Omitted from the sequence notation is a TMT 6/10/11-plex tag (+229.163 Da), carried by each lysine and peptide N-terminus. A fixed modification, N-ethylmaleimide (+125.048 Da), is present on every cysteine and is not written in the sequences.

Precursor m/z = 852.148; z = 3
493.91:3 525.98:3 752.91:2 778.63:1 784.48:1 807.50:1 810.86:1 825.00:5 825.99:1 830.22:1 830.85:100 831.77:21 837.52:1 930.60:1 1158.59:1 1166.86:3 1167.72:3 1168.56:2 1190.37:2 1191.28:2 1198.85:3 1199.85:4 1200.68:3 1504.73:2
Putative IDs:
1. KLTELSMQDEELM(ox)KR (55%)
2. other (45%)
Measured neutral mass: 2553.422 Da
Peak identities:
* 525.98 = y6++
* 1504.73 = b9
* 930.60 = b4

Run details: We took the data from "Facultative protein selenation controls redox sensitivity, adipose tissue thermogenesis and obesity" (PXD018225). Sample: Mus musculus. The protein sample was treated with trypsin for digestion. Fragmentation by CID; spectra measured on LTQ Orbitrap Velos. Expect fragment mass errors of up to 0.5 m/z.